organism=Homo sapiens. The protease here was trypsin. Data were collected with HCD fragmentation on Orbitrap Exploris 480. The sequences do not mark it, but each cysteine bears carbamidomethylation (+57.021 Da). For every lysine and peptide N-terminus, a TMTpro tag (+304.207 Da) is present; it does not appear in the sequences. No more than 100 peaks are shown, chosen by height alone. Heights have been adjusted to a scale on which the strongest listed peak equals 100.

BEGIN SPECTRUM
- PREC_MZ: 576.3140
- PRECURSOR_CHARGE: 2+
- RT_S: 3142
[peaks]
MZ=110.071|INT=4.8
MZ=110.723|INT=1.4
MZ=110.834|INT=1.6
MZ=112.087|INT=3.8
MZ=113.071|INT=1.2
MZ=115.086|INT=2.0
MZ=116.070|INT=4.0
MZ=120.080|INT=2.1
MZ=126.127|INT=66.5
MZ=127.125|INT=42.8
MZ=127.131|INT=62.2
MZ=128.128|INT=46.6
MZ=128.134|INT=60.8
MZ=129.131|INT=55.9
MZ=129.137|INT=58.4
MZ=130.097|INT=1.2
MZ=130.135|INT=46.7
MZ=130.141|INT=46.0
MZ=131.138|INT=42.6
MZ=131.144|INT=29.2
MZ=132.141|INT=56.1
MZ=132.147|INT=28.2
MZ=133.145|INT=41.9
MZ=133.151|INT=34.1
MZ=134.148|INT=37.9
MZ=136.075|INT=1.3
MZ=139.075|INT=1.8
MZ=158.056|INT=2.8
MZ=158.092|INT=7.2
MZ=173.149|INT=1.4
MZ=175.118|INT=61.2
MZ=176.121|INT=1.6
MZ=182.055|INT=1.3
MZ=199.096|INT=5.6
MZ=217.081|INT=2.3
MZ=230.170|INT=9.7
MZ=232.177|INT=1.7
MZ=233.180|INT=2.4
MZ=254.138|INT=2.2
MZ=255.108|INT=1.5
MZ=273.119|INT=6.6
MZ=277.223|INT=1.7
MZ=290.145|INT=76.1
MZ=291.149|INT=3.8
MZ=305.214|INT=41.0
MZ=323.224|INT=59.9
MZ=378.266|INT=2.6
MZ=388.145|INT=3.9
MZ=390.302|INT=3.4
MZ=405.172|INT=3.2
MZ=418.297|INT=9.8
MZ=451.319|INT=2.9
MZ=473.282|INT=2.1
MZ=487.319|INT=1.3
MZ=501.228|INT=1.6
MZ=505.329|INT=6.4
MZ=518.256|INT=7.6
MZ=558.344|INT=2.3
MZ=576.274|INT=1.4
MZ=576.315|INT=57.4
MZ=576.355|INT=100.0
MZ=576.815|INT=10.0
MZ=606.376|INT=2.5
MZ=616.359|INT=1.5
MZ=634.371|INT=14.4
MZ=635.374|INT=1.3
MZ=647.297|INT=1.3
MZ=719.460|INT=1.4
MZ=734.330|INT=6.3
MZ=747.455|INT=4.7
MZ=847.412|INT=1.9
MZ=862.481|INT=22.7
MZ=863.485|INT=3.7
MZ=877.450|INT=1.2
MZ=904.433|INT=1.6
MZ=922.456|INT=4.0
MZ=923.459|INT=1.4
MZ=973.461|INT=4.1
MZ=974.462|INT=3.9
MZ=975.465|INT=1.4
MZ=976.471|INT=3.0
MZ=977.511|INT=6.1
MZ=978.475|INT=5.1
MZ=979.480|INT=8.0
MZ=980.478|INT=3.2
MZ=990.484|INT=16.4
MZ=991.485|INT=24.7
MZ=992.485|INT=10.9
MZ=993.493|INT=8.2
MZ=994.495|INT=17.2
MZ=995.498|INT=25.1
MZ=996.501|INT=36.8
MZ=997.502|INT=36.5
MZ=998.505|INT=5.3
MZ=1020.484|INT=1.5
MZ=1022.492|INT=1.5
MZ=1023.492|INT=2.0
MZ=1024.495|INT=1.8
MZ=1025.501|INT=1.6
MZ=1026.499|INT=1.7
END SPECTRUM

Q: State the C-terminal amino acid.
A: It is arginine (R).

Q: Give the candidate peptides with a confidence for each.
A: LSELDDR (prob. 99%)

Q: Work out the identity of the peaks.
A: 112.087 is imm. R-NH3 | 126.127 is reporter ion | 127.125 is reporter ion | 127.131 is reporter ion | 128.128 is reporter ion | 128.134 is reporter ion | 129.131 is reporter ion | 129.137 is reporter ion | 130.135 is reporter ion | 130.141 is reporter ion | 131.138 is reporter ion | 131.144 is reporter ion | 132.141 is reporter ion | 132.147 is reporter ion | 133.145 is reporter ion | 133.151 is reporter ion | 134.148 is reporter ion | 158.092 is y1-NH3 | 175.118 is y1 | 176.121 is y1 13C | 217.081 is int(SE) | 273.119 is y2-NH3 | 290.145 is y2 | 291.149 is y2 13C | 305.214 is tag ion | 388.145 is y3-NH3 | 390.302 is a1 | 405.172 is y3 | 418.297 is b1 | 487.319 is b2-H2O | 501.228 is y4-NH3 | 505.329 is b2 | 518.256 is y4 | 576.315 is precursor^2 | 576.815 is precursor^2 13C | 606.376 is a3 | 616.359 is b3-H2O | 634.371 is b3 | 635.374 is b3 13C | 647.297 is y5 | 719.460 is a4 | 734.330 is y6 | 747.455 is b4 | 862.481 is b5 | 863.485 is b5 13C | 977.511 is b6

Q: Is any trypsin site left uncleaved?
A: Missed sites: 0.

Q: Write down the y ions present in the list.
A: y1, y2, y3, y4, y5 and y6.